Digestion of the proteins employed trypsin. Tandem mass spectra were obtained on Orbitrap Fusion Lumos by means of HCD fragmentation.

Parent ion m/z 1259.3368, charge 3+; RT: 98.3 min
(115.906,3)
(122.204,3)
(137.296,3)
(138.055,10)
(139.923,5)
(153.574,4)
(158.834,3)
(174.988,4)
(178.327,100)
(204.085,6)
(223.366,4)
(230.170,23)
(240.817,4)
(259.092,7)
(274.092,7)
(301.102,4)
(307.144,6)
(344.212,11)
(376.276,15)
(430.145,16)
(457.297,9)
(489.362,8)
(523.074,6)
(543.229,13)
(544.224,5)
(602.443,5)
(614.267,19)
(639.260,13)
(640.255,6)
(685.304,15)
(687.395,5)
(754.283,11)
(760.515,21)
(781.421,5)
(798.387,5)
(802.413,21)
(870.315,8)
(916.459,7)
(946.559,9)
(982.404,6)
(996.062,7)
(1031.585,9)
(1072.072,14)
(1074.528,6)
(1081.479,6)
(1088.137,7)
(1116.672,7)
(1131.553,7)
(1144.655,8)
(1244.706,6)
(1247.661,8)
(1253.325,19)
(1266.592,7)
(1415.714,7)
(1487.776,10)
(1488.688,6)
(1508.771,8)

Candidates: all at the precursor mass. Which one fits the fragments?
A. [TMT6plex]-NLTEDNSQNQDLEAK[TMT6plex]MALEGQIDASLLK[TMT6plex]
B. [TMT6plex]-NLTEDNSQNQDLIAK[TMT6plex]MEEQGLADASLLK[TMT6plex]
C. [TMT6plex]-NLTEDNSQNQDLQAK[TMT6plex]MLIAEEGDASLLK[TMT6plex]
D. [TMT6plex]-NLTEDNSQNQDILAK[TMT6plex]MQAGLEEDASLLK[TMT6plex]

The answer is [TMT6plex]-NLTEDNSQNQDLIAK[TMT6plex]MEEQGLADASLLK[TMT6plex], option B. Counting the matched b and y ions gives 16 for A, 21 for B, 15 for C and 18 for D.

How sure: 0.99
Labelled peaks: 376.276 -> y1, 489.362 -> y2, 602.443 -> y3, 760.515 -> y5, 946.559 -> y7, 1116.672 -> y9, 996.062 -> y14++, 1031.585 -> y15++, 1088.137 -> y16++, 1144.655 -> y17++, 1487.776 -> y23++, 344.212 -> b1, 457.297 -> b2, 687.395 -> b4, 802.413 -> b5, 916.459 -> b6, 1131.553 -> b8, 1488.688 -> b11, 1072.072 -> b15++, 1415.714 -> b21++, 1508.771 -> b23++, 1253.325 -> precursor-H2O+++, 230.170 -> tag ion